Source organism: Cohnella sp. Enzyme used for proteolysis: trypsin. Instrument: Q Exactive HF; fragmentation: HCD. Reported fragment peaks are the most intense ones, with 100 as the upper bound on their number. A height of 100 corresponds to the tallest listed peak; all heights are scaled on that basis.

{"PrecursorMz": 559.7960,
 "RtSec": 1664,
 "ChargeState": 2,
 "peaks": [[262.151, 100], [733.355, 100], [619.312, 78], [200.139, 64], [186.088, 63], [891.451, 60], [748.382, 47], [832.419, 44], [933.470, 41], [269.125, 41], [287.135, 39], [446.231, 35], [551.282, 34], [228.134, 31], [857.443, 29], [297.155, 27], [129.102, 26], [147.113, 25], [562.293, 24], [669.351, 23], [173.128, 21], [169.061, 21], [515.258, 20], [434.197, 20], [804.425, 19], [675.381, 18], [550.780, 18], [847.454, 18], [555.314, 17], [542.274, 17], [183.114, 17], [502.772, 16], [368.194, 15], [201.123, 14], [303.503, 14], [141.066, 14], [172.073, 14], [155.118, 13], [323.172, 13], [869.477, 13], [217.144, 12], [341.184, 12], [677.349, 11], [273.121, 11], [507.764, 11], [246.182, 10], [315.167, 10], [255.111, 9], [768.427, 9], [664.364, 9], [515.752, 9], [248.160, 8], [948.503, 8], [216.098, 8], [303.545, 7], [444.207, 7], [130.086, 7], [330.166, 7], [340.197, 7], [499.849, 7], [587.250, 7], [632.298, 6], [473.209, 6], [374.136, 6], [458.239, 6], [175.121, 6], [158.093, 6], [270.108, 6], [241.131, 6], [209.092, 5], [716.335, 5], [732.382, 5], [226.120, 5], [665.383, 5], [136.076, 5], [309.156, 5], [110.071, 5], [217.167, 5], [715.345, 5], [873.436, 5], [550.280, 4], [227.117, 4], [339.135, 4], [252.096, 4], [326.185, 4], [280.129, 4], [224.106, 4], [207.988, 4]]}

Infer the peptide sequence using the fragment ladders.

The precursor's neutral mass is 1117.577 Da, given m/z 559.7960 and charge 2+.

y series, reading in from the C-terminus, initial value water plus a proton (19.018):
y1 175.121: +156.103 = R
y2 262.151: +87.030 = S
y4 434.197: +172.046 = a gap that fits D + G (order open)
y5 562.293: +128.096 = K
y6 675.381: +113.088 = L/I
y7 804.425: +129.044 = E
y8 891.451: +87.026 = S
From the final y ion to the full peptide (MH+): 227.13 = a gap that fits A + R, or L/I + N, or Q + V (order open)

b-ion ladder, read starting at the N-terminus, from a single proton (1.007):
b2 228.134: +227.127 = a gap that fits A + R, or L/I + N, or Q + V (order open)
b3 315.167: +87.033 = S
b4 444.207: +129.040 = E
b? 857.443: +413.236 = an unread stretch
From the last b ion to the whole peptide (MH+, less water): 243.13 = a gap that fits D + K, or R + S (order open)

Partial sequence: (227.127 Da)SELK(172.046 Da)SR. L stands for leucine or isoleucine, which have the same mass.

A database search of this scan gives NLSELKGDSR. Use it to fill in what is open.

Gap 227.127 -> NL (227.127)
Gap 172.046 -> GD (172.048)
The whole peptide comes to 1117.573 Da, against 1117.577 measured.

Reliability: 99%
Interpreted peaks: 158.093 -> y1-NH3, 175.121 -> y1, 200.139 -> a2, 228.134 -> b2, 262.151 -> y2, 297.155 -> b3-H2O, 315.167 -> b3, 330.166 -> internal LSE, 434.197 -> y4, 444.207 -> b4, 446.231 -> y8 2+, 502.772 -> y9 2+, 550.780 -> parent-H2O 2+, 551.282 -> parent-NH3 2+, 562.293 -> y5, 675.381 -> y6, 804.425 -> y7, 857.443 -> b8, 873.436 -> y8-H2O, 891.451 -> y8